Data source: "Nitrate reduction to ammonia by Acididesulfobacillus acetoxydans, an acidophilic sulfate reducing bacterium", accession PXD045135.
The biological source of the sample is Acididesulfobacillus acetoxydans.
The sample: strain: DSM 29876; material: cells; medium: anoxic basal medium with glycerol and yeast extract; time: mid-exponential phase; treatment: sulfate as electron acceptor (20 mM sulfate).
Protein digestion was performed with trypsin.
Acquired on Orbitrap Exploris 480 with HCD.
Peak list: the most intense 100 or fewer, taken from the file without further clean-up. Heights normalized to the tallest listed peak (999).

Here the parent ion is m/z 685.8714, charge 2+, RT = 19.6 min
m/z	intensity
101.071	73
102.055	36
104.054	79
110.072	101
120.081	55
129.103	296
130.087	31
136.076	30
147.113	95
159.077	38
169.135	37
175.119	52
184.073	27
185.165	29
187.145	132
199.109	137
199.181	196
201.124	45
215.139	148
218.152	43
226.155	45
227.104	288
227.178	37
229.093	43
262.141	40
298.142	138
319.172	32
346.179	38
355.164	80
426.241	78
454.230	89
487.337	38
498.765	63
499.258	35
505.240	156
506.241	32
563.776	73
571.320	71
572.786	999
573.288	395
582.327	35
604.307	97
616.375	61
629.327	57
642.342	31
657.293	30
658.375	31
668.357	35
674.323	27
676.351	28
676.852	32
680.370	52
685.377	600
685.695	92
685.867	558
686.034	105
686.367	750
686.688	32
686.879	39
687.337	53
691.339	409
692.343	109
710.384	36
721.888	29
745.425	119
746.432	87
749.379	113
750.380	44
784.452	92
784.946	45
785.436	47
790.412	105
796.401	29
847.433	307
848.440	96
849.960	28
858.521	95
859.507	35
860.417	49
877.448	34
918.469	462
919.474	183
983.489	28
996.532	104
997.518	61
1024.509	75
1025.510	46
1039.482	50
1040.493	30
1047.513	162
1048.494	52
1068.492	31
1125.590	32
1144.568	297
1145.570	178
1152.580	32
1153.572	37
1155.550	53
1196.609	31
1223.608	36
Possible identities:
#1 LLPEAGVSVGESGR, probability 0.99
Modifications: none
Formula: C58H99N17O21
Calculated monoisotopic mass: 1369.7201 Da
Error: +5.9 ppm
Intensity explained: 60%
Neutral mass: 1369.728 Da
Stretches of unproven order: G10-E11, S12-G13
Marked peaks:
| m/z | ion |
|---|---|
| 102.055 | immonium E |
| 175.119 | y1 |
| 199.109 | internal-PE-CO |
| 199.181 | a2 |
| 227.104 | internal-PE |
| 227.178 | b2 |
| 298.142 | internal-PEA |
| 319.172 | y3 |
| 346.179 | y7++ |
| 355.164 | internal-PEAG |
| 454.230 | internal-PEAGV |
| 505.240 | y5 |
| 506.241 | y5 isotope |
| 563.776 | y12-H2O++ |
| 572.786 | y12++ |
| 573.288 | y12++ isotope |
| 604.307 | y6 |
| 629.327 | y13++ |
| 674.323 | y7-NH3 |
| 685.867 | p++ |
| 686.367 | p++ isotope |
| 691.339 | y7 |
| 692.343 | y7 isotope |
| 790.412 | y8 |
| 847.433 | y9 |
| 848.440 | y9 isotope |
| 918.469 | y10 |
| 919.474 | y10 isotope |
| 1047.513 | y11 |
| 1144.568 | y12 |
| 1145.570 | y12 isotope |
| 1196.609 | b13 |